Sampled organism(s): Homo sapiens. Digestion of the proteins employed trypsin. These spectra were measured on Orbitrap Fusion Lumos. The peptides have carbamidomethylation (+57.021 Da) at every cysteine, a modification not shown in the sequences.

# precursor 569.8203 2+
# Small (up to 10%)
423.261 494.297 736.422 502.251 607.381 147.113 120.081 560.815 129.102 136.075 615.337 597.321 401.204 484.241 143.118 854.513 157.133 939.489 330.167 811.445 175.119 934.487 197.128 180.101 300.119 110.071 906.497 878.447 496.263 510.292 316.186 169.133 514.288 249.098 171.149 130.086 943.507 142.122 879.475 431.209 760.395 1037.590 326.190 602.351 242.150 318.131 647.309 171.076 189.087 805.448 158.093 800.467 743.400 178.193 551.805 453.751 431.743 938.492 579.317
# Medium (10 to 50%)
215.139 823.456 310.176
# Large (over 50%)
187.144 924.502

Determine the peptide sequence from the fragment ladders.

At charge 2+, a precursor m/z of 569.8203 gives a neutral mass of 1137.626 Da.

y series, read from the C-terminus, beginning at water plus a proton (19.018):
y1 147.113: +128.095 = K
y2 310.176: +163.063 = Y
y3 423.261: +113.085 = L/I
y4 494.297: +71.036 = A
y5 607.381: +113.084 = L/I
y6 736.422: +129.041 = E
y7 823.456: +87.034 = S
y8 924.502: +101.046 = T
y9 1037.590: +113.088 = L/I
From the final y ion to the full peptide (MH+): 101.04 = T

b ions: N-terminus first, starting mass one proton (1.007):
b2 215.139: +214.132 = a gap, perhaps L/I + T
b3 316.186: +101.047 = T

Peptide match TLTSELALYK; calc. mass 1137.628 Da. The masses do not tell L from I, so that choice is not read from the ladders.

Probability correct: 0.99
Peak annotations: y1-H2O 129.102 | y1-NH3 130.086 | imm Y 136.075 | y1 147.113 | internal TS-H2O 171.076 | a2 187.144 | internal TS 189.087 | b2-H2O 197.128 | b2 215.139 | internal TSE-H2O 300.119 | y2 310.176 | b3 316.186 | internal TSE 318.131 | internal SEL 330.167 | internal SELA 401.204 | y3 423.261 | y8-H2O++ 453.751 | y4 494.297 | y9-H2O++ 510.292 | p-H2O++ 560.815 | y5 607.381 | y6 736.422 | y7-H2O 805.448 | y7 823.456 | y8-H2O 906.497 | y8 924.502 | y9 1037.590